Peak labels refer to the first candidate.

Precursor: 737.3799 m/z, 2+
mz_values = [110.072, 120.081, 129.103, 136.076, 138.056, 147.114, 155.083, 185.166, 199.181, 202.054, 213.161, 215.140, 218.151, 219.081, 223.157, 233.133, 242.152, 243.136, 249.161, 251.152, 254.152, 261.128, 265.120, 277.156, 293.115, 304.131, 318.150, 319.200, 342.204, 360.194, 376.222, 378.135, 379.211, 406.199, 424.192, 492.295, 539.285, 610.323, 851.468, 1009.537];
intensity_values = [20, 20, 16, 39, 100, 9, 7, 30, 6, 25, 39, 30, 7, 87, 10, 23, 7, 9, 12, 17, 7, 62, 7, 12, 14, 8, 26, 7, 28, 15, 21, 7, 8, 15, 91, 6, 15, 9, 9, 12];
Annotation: F immonium at 120.081, y1-H2O at 129.103, Y immonium at 136.076, y1 at 147.114, b2-CH4SO at 155.083, y2 at 218.151, b2 at 219.081, int(ALG) at 242.152, b3-CH4SO at 254.152, b3 at 318.150, y3 at 319.200, y4 at 376.222, y5 at 539.285, y6 at 610.323, y9 at 851.468, y11 at 1009.537
Likeliest peptide: AM[Oxidation]VFSALGAAYGTAK 0.99
Elemental formula: C66H104N16O20S
Theoretical neutral mass: 1472.7334 Da
Precursor mass error: +8.1 ppm
Protein: V-type proton ATPase 16 kDa proteolipid subunit c (ATP6V0C, P27449)
Location: 22-36
Species: Homo sapiens
Measured neutral mass: 1472.745 Da

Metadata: Species sampled: Homo sapiens. Sample details: clinical group: histologically normal; time: adult; material: B cells; extract: basic reversed-phase peptide fractionation; method: basic reversed-phase fractionation, LTQ Orbitrap Velos; fraction: 04. Tandem mass spectra were obtained by HCD.